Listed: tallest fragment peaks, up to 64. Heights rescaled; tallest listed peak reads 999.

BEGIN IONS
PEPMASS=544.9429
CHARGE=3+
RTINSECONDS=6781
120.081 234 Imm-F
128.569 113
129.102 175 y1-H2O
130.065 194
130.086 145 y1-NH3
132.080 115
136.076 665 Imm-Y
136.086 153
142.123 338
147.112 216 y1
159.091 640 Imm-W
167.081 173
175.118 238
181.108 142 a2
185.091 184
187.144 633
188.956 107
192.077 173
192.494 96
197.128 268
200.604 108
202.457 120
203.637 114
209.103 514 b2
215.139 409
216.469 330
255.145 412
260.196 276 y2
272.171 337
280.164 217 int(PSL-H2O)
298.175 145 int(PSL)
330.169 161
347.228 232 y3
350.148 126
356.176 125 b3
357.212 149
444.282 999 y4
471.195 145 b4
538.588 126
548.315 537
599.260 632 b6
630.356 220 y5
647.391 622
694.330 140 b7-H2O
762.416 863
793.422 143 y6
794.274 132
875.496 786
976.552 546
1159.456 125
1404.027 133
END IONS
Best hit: AHFDAGLQYWPSLK
Confidence: confident, 99%
Close rivals: none in contention
Modifications: none | Elemental formula: C78H109N19O20 | Theoretical neutral mass: 1631.8096 Da | Mass error: -1.7 ppm | Intensity explained: 40% | Backbone bonds with an ion: 10 of 13 | Species: Proteus mirabilis | Observed mass: 1631.807 Da

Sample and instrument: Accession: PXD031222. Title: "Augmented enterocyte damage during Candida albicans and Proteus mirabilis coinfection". Species listed for the study: Candida albicans and Proteus mirabilis HI4320. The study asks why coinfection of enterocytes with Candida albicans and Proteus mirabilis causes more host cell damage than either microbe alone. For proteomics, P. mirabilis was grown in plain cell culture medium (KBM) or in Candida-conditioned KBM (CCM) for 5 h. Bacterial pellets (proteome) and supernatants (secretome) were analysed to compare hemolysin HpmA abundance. The sample: strain: HI4320; medium: KBM cell culture medium; treatment: none (unconditioned medium); time: 5 h. Proteolytic enzyme: trypsin. The peptides were measured on Q Exactive HF.